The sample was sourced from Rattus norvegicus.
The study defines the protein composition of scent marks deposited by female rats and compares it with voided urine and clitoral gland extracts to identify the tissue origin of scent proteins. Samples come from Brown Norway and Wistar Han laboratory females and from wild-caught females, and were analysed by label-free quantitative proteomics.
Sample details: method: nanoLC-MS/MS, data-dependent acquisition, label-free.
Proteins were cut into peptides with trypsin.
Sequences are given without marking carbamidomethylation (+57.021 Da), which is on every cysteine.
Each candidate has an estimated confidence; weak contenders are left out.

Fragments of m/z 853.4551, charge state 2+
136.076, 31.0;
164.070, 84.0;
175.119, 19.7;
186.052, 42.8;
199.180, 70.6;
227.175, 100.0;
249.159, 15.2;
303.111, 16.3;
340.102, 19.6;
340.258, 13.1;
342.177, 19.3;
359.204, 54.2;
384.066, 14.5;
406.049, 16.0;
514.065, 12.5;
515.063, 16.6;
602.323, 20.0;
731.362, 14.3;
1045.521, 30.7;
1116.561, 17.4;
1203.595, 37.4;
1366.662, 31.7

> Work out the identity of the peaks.
175.119 = y1 +R, 359.204 = y3 +PS, 602.323 = y6 +SGV, 731.362 = y7 +E, 1045.521 = y10 +SNL, 1116.561 = y11 +A, 1203.595 = y12 +S, 1366.662 = y13 +Y, 227.175 = b2 +LL, 340.258 = b3 +I, 342.177 = y3-17, 199.180 = a2, 136.076 = immonium Y

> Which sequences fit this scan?
1) LLIYSASNLESGVPSR | firm, 99%

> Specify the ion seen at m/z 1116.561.
m/z: 1116.561 | Ion: y11 | Description: the last 11 residues (ASNLESGVPSR), charge 1+

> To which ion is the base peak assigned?
m/z 227.175, ion b2, the first 2 residues (LL), charge 1+.